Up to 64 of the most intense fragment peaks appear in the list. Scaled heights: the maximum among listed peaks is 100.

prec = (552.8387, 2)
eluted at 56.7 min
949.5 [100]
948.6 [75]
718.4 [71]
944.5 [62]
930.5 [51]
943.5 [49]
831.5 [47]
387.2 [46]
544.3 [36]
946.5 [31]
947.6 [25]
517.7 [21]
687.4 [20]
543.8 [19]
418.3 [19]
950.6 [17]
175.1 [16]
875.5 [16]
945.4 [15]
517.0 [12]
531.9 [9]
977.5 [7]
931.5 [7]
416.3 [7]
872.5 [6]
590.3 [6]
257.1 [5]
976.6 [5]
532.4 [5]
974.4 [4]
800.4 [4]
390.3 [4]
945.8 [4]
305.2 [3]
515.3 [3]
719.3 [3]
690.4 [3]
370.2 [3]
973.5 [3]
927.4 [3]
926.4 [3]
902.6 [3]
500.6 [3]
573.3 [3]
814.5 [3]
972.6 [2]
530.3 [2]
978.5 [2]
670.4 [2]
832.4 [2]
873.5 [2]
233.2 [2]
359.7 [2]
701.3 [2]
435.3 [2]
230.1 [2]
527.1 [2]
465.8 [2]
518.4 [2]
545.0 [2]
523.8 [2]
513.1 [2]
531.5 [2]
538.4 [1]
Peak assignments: 175.1 [y1+], 387.2 [y3+], 573.3 [y5+], 687.4 [y6+], 418.3 [b1+], 532.4 [b2+], 718.4 [b4+], 831.5 [b5+], 930.5 [b6+], 257.1 [y2-NH3+], 370.2 [y3-NH3+], 670.4 [y6-NH3+], 515.3 [b2-NH3+], 814.5 [b5-NH3+], 390.3 [a1+], 690.4 [a4+], 902.6 [a6+], 543.8 [prec-H2O++], 719.3 [b4+ isotope], 832.4 [b5+ isotope], 931.5 [b6+ isotope]
Peptide call: [TMTpro]-INGELVR, high
Formula: C42[13C]7H86N12[15N]2O14 | Error: +0.5 ppm | Intensity explained: 37% | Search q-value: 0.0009 | Protein: chorismate mutase (KY5_7676, A0A291QMI0) | Protein's organism: Streptomyces formicae | Stretches of unproven order: G3-E4

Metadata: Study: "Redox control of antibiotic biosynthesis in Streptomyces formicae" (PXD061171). The sample derives from Streptomyces formicae. Sample details: material: whole-cell biomass; medium: SFM agar; time: 5 days growth. Proteolytic enzyme: trypsin. Setup: Orbitrap Eclipse, CID. Fragment tolerance: 0.5 m/z.